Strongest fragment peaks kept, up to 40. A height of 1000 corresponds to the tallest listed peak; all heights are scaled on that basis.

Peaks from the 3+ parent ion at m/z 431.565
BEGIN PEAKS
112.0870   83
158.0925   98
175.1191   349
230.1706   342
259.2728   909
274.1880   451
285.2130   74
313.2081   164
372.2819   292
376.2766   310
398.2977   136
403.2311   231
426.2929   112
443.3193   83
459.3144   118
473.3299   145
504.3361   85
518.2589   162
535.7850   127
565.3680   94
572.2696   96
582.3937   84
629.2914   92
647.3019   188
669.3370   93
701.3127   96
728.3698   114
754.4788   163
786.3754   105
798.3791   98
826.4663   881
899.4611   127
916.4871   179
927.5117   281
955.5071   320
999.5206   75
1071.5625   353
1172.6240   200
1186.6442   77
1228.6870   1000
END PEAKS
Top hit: [TMT6plex]-M[Oxidation]IREDEVR
Certainty: 99%
PTMs: a TMT 6/10/11-plex tag on the N-terminus and oxidation on M1
Backbone bonds with an ion: 6 of 7
Neutral mass: 1291.673 Da
Order not fixed by the main ion series: I2-R3
Annotated peaks: {"175.1191": "y1+", "274.1880": "y2+", "403.2311": "y3+", "518.2589": "y4+", "647.3019": "y5+", "916.4871": "y7+", "158.0925": "y1-NH3+", "629.2914": "y5-H2O+", "786.3754": "y6-NH3+", "899.4611": "y7-NH3+", "426.2929": "b2-CH4SO+", "582.3937": "b3-CH4SO+", "826.4663": "b5-CH4SO+", "955.5071": "b6-CH4SO+", "112.0870": "R-NH3 immonium", "230.1706": "tag ion"}

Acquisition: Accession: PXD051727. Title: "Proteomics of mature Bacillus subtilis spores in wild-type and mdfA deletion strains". The sample comes from Bacillus subtilis PY79. The sample was digested using trypsin. Run on Orbitrap Fusion.